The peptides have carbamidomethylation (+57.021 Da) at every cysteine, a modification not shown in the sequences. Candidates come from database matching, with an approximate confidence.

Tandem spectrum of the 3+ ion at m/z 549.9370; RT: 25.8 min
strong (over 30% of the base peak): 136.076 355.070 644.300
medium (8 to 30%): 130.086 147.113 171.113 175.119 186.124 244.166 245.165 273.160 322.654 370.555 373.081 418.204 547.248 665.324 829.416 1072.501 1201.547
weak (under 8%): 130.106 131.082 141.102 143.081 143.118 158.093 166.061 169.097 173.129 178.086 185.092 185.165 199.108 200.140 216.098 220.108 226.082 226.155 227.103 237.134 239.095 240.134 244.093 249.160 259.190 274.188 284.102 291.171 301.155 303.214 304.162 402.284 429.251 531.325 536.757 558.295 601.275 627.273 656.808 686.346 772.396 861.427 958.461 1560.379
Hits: {"[Acetyl]-LYKENEGKPENER": "99%"}
Modifications: acetylation on the N-terminus | Formula: C70H110N20O26 | Precursor mass error: -0.5 ppm | From protein: Transcription elongation factor A protein-like 5 (TCEAL5, Q5H9L2) | Residues: 4-16 | Species: Homo sapiens
Assigned peaks: y5 at 644.300; Y immonium at 136.076; y1 at 175.119; y5^2+ at 322.654; y7 at 829.416; y11^2+ at 665.324; y9 at 1072.501; GK internal at 186.124; y3 at 418.204; y10 at 1201.547; y4 at 547.248; y10^2+ at 601.275; EN internal at 244.093; KP internal at 226.155; b2-H2O at 301.155; y8 at 958.461; y5-NH3 at 627.273; PE-CO internal at 199.108; a2 at 291.171; y6 at 772.396; y11-NH3^2+ at 656.808; EN-H2O internal at 226.082; PE internal at 227.103; EN-CO internal at 216.098; y1-NH3 at 158.093; b4-H2O at 558.295; y9^2+ at 536.757; y2 at 304.162; b3-H2O at 429.251

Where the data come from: Sampled organism(s): Homo sapiens. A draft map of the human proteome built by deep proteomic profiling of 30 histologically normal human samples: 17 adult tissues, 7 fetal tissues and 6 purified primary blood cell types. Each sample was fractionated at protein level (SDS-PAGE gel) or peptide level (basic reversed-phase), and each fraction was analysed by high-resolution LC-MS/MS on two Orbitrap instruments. Conditions of this sample: clinical group: histologically normal; time: fetal; material: ovary; extract: SDS-PAGE gel protein fractionation; method: gel fractionation, LTQ Orbitrap Velos; fraction: 18. Proteins were proteolysed with trypsin. Acquired with HCD fragmentation.